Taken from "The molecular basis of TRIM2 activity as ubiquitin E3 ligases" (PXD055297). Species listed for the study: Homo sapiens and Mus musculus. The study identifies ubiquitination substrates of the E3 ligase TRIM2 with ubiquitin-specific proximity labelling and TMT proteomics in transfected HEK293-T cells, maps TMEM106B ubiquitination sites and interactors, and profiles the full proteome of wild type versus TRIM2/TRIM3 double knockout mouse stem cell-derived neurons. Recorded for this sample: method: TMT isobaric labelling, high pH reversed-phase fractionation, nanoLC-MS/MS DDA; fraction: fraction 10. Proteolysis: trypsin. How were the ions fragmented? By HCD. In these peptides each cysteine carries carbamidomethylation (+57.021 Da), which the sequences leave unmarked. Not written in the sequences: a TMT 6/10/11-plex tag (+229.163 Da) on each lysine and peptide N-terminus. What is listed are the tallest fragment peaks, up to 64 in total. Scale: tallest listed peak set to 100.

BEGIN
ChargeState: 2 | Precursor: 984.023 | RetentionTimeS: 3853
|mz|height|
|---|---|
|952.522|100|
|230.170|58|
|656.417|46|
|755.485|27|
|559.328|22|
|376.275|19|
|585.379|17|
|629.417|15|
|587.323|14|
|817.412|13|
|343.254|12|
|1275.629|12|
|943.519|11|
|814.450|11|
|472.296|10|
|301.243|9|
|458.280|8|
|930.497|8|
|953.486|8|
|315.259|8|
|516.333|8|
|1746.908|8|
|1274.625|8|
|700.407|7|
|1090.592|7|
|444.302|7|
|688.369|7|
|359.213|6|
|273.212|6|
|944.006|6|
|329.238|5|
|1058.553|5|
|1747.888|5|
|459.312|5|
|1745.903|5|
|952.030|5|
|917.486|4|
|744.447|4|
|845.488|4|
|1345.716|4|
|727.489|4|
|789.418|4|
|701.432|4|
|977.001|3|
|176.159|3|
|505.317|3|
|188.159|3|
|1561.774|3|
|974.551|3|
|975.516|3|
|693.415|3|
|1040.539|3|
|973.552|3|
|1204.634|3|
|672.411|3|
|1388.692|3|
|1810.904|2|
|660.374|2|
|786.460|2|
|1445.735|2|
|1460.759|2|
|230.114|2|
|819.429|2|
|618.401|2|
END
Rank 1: LTDEELQTDLGM[+15.9949]K 99%
Share of listed intensity explained: 39%
Cleavages seen: 9 of 12
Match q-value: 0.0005
From protein: NAD(+) hydrolase SARM1 (Sarm1, Q6PDS3)
Protein's organism: Mus musculus
Fragment matches: {"intact tag": 230.17, "a1": 315.26, "b1": 343.25, "y1": 376.28, "b2": 444.30, "y2-CH4SO": 459.31, "y3-CH4SO": 516.33, "b3": 559.33, "y4-CH4SO": 629.42, "a4": 660.37, "b4": 688.37, "y4": 693.42, "y5-CH4SO": 744.45, "a5": 789.42, "b5": 817.41, "y6-CH4SO": 845.49, "b6": 930.50, "y7-CH4SO": 973.55, "y7-CH4SO 13C": 974.55, "precursor-NH3²⁺": 975.52, "b7-H2O": 1040.54, "b7": 1058.55, "b9": 1274.63, "b9 13C": 1275.63}